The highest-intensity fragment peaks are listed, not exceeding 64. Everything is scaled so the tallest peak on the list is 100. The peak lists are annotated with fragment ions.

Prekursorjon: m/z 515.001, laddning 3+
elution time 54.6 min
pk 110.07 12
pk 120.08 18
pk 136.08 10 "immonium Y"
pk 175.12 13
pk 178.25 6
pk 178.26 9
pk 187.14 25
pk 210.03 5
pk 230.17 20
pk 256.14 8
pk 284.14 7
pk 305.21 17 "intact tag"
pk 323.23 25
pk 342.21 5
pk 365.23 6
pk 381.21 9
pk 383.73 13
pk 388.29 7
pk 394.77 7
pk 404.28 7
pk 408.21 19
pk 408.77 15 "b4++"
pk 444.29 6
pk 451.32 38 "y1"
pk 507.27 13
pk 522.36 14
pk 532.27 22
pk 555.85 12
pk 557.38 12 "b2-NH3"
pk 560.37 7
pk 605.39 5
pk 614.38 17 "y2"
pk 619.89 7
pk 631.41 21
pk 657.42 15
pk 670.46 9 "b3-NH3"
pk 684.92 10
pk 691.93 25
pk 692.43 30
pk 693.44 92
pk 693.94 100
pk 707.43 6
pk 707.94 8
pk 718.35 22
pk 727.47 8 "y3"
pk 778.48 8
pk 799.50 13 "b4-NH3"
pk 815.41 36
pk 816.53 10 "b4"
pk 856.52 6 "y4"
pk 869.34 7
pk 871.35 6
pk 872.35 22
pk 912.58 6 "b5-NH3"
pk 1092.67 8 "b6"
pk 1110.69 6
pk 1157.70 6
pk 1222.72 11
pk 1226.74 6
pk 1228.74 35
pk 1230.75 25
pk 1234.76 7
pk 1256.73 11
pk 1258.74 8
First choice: [TMTpro]-RLIELYK[TMTpro]
Posterior probability: 99%
Also possible: none found
Elemental formula: C60[13C]14H125N13[15N]4O17 | From protein: Transaldolase (Taldo1, Q93092) | Stretches of unproven order: R1-I3

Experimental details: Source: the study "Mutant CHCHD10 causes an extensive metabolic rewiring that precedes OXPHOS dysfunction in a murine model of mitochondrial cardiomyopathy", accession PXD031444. The biological source of the sample is Mus musculus. Proteins were cut into peptides with trypsin. Spectra were recorded on Orbitrap Fusion Lumos using HCD fragmentation.